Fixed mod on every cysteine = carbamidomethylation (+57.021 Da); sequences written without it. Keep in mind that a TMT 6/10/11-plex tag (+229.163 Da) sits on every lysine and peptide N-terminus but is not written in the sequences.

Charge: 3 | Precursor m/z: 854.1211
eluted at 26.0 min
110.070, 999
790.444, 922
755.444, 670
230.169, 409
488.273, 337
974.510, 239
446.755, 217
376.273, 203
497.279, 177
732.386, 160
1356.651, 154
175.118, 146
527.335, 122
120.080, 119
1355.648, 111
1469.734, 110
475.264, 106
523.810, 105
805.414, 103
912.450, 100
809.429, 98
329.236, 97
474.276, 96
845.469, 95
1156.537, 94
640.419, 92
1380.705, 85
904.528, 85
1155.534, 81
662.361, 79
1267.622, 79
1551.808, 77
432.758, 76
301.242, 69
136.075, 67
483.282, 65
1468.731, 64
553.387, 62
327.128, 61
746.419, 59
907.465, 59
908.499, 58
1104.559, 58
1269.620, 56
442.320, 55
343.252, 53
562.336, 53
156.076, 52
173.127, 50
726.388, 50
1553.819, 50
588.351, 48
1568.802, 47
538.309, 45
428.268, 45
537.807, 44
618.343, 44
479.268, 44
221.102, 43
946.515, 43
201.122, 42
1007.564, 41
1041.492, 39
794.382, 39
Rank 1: PTVLDHTVISLNEGEQYLFR
Match probability: 99%
Theoretical neutral mass: 2559.3536 Da
Cleavages seen: 13 of 19
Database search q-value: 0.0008
Neutral mass: 2559.341 Da
Interpreted peaks:
m/z 175.118: y1
m/z 726.388: y5
m/z 912.450: y7
m/z 1041.492: y8
m/z 1155.534: y9
m/z 1355.648: y11
m/z 1468.731: y12
m/z 428.268: b2
m/z 527.335: b3
m/z 640.419: b4
m/z 755.444: b5
m/z 446.755: b6(2+)
m/z 497.279: b7(2+)
m/z 488.273: b7-18(2+)
m/z 537.807: b8-18(2+)
m/z 173.127: TV-28 internal
m/z 201.122: TV internal
m/z 110.070: H immonium
m/z 120.080: F immonium
m/z 136.075: Y immonium
m/z 230.169: cleaved tag
m/z 538.309: b8-18(2+) 13C
m/z 1156.537: y9 13C
m/z 1356.651: y11 13C
m/z 1469.734: y12 13C

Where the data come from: Digestion protease: trypsin. MS/MS fragmentation: HCD.